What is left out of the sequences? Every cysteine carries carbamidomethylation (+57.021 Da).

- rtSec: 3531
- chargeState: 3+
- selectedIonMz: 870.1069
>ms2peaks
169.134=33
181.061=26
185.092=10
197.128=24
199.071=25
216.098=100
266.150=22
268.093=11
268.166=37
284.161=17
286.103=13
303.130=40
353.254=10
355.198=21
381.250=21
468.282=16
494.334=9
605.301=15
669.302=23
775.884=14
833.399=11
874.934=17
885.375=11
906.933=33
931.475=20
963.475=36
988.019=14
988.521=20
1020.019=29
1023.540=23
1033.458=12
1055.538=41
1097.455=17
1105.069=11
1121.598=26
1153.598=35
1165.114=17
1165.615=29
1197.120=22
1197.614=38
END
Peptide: SQSPVALLFDALLRPDTDFGGNM[Oxidation]K
Posterior probability: 99%
Chemical formula: C115H182N30O37S | Theoretical neutral mass: 2607.3003 Da | Mass error: -0.5 ppm | Share of listed intensity explained: 93% | From protein: Oxidative stress-induced growth inhibitor 1 (OSGIN1, Q9UJX0) | Protein positions: 81-104 | Precursor neutral mass: 2607.299 Da | Order not fixed by the main ion series: S1-Q2, A11-R14, P15-D16, T17-D18, F19-K24
Fragment matches:
169.134	internal-PV-CO
185.092	internal-SP
197.128	internal-PV
199.071	b2-NH3
216.098	b2
266.150	internal-SPV-H2O
268.166	internal-PVA
284.161	internal-SPV
286.103	b3-NH3
303.130	b3
355.198	internal-SPVA
381.250	internal-PVAL
494.334	internal-PVALL
605.301	y6-CH4SO
669.302	y6
775.884	y14(2+)
833.399	y15(2+)
874.934	y16-CH4SO(2+)
885.375	y8
906.933	y16(2+)
931.475	y17-CH4SO(2+)
963.475	y17(2+)
988.019	y18-CH4SO(2+)
988.521	y18-CH4SO(2+) M+1
1020.019	y18(2+)
1023.540	y19-CH4SO(2+)
1033.458	y10-CH4SO
1055.538	y19(2+)
1097.455	y10
1105.069	y20(2+)
1121.598	y21-CH4SO(2+)
1153.598	y21(2+)
1165.114	y22-CH4SO(2+)
1165.615	y22-CH4SO(2+) M+1
1197.120	y22(2+)
1197.614	y22(2+) M+1

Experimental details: Species sampled: Homo sapiens. Proteolysis: trypsin. MS/MS fragmentation: HCD.